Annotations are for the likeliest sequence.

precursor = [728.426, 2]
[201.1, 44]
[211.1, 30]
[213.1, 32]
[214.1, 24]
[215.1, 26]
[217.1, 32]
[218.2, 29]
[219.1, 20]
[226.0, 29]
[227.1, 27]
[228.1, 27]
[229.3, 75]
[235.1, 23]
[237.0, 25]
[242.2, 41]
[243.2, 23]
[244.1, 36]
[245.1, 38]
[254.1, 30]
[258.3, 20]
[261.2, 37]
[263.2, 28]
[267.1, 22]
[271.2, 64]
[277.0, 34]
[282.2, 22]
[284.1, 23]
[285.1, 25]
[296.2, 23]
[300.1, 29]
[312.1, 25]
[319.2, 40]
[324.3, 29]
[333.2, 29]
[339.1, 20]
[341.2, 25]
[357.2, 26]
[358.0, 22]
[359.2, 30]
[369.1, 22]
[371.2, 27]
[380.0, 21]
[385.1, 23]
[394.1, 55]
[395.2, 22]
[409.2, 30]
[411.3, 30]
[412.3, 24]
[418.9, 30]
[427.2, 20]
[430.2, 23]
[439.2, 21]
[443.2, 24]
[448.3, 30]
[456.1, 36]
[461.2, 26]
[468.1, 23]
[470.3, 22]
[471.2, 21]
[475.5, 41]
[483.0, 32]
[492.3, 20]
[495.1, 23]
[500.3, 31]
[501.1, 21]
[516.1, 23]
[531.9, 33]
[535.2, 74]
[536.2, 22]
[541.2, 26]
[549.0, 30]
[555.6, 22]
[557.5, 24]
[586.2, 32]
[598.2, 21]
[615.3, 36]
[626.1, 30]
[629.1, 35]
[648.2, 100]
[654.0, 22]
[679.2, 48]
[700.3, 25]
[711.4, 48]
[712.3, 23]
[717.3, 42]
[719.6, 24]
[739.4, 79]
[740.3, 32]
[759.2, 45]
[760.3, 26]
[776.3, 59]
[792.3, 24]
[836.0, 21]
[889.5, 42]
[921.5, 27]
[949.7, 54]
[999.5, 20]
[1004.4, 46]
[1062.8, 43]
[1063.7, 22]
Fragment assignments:
m/z 394.1: y_3 +M[Oxidation]EV
m/z 717.3: y_6 +PII
m/z 285.1: b_2 +RK
m/z 739.4: b_6
m/z 949.7: b_8 +PI
m/z 1062.8: b_9 +I
m/z 267.1: b_2-H2O
m/z 495.1: b_4-H2O
m/z 719.6: precursor-H2O++
m/z 740.3: b_6 M+1
m/z 1063.7: b_9 M+1
Potential peptides:
1. RKPMIIPIIM[Oxidation]EV - 90%
Calculated monoisotopic mass: 1454.8353 Da
Measured neutral mass: 1454.837 Da
Residues the ladder does not order: R1-K2, P3-I6, P7-I8, M10-V12

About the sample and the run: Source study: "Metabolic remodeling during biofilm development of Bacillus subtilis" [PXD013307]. The sample was sourced from Bacillus subtilis subsp. subtilis NCIB 3610 = ATCC 6051 = DSM 10. Sample details: strain: NCIB 3610; material: pellicle biofilm cells; time: 32 h. Protease for the digest: trypsin. Frag. method: HCD. Expect fragment mass errors of up to 0.5 m/z.